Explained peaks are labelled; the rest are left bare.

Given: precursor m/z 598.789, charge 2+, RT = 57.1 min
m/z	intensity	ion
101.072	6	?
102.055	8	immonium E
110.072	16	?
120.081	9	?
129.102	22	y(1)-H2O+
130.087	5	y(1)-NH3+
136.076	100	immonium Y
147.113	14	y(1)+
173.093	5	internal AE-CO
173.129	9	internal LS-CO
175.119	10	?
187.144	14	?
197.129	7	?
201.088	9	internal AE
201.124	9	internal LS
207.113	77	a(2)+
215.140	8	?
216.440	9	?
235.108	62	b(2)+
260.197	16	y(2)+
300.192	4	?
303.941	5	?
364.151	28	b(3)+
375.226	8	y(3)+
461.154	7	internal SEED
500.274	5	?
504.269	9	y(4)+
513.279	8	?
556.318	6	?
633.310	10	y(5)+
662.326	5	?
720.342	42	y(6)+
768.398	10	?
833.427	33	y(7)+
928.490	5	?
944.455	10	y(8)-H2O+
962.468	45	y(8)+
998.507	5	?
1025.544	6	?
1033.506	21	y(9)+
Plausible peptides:
1. YAELSEEDLK - 0.99
Molecular formula: C52H81N11O21
Cleavages seen: 9 of 9
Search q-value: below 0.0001
From protein: NAD kinase 2, mitochondrial (Nadk2, Q8C5H8)

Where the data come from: Source organism: Mus musculus. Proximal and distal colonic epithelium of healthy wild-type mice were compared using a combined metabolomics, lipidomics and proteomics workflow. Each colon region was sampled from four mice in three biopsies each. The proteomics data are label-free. Sample conditions: genotype: wild type; health: healthy. Digestion enzyme: trypsin. Fragmentation was carried out by HCD, with Q Exactive HF-X as the instrument.